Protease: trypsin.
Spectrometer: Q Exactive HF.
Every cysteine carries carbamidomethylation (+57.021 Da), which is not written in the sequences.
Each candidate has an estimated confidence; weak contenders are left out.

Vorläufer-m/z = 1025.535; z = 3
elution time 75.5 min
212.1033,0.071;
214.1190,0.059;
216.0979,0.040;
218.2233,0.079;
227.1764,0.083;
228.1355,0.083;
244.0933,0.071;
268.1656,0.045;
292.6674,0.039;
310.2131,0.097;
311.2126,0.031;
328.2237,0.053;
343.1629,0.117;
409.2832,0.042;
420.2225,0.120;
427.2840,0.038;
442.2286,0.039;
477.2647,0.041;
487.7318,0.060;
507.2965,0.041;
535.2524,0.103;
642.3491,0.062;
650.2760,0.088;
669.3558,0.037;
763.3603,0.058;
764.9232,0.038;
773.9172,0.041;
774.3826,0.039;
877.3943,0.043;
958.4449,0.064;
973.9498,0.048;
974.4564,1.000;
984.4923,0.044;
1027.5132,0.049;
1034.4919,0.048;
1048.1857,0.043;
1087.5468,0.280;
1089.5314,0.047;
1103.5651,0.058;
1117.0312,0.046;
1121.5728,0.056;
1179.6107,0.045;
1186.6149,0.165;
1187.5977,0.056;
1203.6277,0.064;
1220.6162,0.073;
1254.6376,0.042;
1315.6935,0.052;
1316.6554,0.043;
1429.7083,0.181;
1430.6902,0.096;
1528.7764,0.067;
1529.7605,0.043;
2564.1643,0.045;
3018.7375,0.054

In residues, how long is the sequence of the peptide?
The peptide has 28 residues.

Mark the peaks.
212.1033 (internal PN); 214.1190 (internal NV); 216.0979 (internal NE-28); 227.1764 (b2); 228.1355 (internal LN); 244.0933 (internal NE); 310.2131 (b3-18); 328.2237 (b3); 343.1629 (internal VNE); 409.2832 (b4-18); 420.2225 (y4); 442.2286 (internal VVNE); 487.7318 (y9(2+)); 535.2524 (y5); 650.2760 (y6); 763.3603 (y7); 877.3943 (y8); 974.4564 (y9); 1087.5468 (y10); 1103.5651 (b10-18); 1121.5728 (b10); 1186.6149 (y11); 1429.7083 (y13); 1528.7764 (y14)

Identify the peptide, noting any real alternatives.
ILTVYSDLDTVLNVVNEVIPNIDDASSR
Confidence: 99%